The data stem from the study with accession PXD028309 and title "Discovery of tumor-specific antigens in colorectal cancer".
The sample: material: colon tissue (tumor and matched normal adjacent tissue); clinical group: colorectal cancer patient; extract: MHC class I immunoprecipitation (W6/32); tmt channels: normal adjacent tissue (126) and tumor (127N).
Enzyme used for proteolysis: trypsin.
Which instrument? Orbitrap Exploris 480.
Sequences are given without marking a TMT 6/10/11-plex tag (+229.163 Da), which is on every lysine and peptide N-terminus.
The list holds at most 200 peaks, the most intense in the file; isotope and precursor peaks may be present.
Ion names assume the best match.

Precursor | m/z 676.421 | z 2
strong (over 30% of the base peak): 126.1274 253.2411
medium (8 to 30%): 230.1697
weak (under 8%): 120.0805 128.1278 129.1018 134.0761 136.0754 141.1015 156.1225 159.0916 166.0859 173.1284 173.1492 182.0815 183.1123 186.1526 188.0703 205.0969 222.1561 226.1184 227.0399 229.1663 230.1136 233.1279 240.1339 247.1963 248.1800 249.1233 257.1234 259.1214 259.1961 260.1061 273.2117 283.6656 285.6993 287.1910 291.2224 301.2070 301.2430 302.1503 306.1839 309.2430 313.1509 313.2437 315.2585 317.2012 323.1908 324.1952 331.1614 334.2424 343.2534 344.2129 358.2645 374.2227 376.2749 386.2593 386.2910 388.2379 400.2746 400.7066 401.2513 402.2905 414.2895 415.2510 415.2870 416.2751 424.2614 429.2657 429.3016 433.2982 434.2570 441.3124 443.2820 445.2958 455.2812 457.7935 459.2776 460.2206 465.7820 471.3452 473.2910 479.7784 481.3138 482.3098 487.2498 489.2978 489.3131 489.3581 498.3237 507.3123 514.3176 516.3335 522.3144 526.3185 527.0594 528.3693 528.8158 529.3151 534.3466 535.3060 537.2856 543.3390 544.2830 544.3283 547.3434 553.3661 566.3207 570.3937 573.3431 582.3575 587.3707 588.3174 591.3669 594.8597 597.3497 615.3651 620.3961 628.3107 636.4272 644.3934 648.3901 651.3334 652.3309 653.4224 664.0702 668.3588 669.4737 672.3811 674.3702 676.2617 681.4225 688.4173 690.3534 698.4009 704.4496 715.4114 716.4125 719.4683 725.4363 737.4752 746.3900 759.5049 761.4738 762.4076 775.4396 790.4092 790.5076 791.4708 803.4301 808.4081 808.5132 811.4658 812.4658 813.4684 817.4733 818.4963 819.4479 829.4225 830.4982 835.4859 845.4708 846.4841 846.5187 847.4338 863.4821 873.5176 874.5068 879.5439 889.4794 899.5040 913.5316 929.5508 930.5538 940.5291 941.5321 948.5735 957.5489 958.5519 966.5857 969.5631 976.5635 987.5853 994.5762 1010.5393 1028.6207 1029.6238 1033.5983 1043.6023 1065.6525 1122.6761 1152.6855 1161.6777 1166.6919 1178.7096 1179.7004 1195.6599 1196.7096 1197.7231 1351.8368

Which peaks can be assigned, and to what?
376.2749: y1 +K, 489.3581: y2 +L, 636.4272: y3 +F, 737.4752: y4 +T, 808.5132: y5 +A, 879.5439: y6 +A, 966.5857: y7 +S, 1065.6525: y8 +V, 287.1910: b1 +G, 386.2593: b2 +V, 473.2910: b3 +S, 544.3283: b4 +A, 615.3651: b5 +A, 716.4125: b6 +T, 863.4821: b7 +F, 976.5635: b8 +L, 471.3452: y2-H2O, 719.4683: y4-H2O, 790.5076: y5-H2O, 948.5735: y7-H2O, 455.2812: b3-H2O, 526.3185: b4-H2O, 597.3497: b5-H2O, 698.4009: b6-H2O, 845.4708: b7-H2O, 259.1961: a1, 358.2645: a2, 445.2958: a3, 516.3335: a4, 587.3707: a5, 688.4173: a6, 835.4859: a7, 1351.8368: p, 230.1136: int SAA, 331.1614: int SAAT, 120.0805: imm. F, 230.1697: cleaved tag, 126.1274: reporter, 128.1278: reporter

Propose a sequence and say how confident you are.
GVSAATFLK - confident, 99%

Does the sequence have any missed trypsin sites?
Missed sites: 0.